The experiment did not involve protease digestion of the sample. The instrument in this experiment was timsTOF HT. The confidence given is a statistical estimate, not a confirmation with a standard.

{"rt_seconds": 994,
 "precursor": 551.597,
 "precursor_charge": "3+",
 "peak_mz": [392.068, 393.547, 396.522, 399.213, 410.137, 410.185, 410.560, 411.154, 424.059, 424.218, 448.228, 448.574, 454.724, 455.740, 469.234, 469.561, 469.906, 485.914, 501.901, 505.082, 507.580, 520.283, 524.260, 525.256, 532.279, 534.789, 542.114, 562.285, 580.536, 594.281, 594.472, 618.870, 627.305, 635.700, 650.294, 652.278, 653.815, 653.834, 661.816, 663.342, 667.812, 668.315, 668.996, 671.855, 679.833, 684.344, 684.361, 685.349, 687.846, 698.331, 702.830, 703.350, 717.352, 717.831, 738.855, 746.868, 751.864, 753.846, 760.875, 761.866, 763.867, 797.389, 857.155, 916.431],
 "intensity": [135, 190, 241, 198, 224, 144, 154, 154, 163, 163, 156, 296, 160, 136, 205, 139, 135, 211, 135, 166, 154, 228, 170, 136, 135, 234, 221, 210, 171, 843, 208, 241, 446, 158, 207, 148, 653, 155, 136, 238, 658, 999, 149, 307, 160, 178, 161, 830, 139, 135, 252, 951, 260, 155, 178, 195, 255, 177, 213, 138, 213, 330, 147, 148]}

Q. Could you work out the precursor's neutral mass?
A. (m/z − 1.00728) × 3 = 1651.769 Da.

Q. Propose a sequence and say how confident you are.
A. SLRYYNKDM[+15.9949]FVSN
ID confidence: 0.95
Other contenders: none close

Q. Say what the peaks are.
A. 520.28 -> b4; 594.28 -> b9²⁺; 667.81 -> b10²⁺; 668.32 -> b10²⁺+i; 717.35 -> b11²⁺; 717.83 -> y11-H2O²⁺; 751.86 -> b12-H2O²⁺; 760.88 -> b12²⁺; 797.39 -> b6

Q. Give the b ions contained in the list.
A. b4, b6, b9, b10, b11 and b12.

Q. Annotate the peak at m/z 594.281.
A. m/z 594.281 corresponds to b9²⁺, i.e. the first 9 residues (SLRYYNKDM), charge 2+.

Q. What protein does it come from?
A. 11-beta-hydroxysteroid dehydrogenase 1 (Hsd11b1, P50172), residues 280 to 292.